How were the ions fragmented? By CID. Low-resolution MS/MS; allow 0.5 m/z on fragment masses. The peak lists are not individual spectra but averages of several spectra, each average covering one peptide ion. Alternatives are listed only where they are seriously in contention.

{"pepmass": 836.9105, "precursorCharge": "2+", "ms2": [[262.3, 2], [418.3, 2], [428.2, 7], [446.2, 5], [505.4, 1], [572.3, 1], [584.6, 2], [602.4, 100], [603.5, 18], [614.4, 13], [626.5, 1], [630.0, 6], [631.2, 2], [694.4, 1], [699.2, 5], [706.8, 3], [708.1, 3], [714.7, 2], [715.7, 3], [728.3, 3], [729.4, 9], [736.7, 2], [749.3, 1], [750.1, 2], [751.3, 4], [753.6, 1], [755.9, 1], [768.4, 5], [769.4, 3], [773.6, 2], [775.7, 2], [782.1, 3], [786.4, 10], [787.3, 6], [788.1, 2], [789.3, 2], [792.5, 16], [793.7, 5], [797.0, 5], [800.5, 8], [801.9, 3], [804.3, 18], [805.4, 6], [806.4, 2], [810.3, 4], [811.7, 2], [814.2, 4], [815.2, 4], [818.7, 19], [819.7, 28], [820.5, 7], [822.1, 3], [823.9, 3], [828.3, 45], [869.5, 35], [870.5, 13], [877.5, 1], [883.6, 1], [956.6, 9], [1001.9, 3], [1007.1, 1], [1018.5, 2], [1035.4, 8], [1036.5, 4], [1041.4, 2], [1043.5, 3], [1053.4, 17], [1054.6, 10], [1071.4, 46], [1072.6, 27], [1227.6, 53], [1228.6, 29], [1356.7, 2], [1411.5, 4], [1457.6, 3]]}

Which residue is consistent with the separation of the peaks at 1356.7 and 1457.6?
Taking the difference yields 100.9, in agreement with threonine (T), residue mass 101.0.

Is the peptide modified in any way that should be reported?
None.

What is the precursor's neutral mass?
It comes to 1671.806 Da, via (m/z − 1.00728) × 2.

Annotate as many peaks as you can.
- y2, 262.3
- b4-H2O, 428.2
- b4, 446.2
- y6, 602.4
- y6 isotope, 603.5
- y13 2+, 614.4
- b7-H2O, 699.2
- y15 2+, 729.4
- b8-H2O, 786.4
- b8, 804.3
- b8 isotope, 805.4
- parent-H2O 2+, 828.3
- y9, 869.5
- y9 isotope, 870.5
- y10, 956.6
- b11-H2O, 1053.4
- b11-H2O isotope, 1054.6
- b11, 1071.4
- b11 isotope, 1072.6
- y13, 1227.6
- y13 isotope, 1228.6
- y14, 1356.7
- b15, 1411.5
- y15, 1457.6

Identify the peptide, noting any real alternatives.
SQTEPSSSPGIPSGVSR, probability 0.99

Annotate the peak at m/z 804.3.
Ion b8 is the peak at m/z 804.3: the first 8 residues (SQTEPSSS), charge 1+.

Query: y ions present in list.
y2, y6, y9, y10, y13, y14 and y15.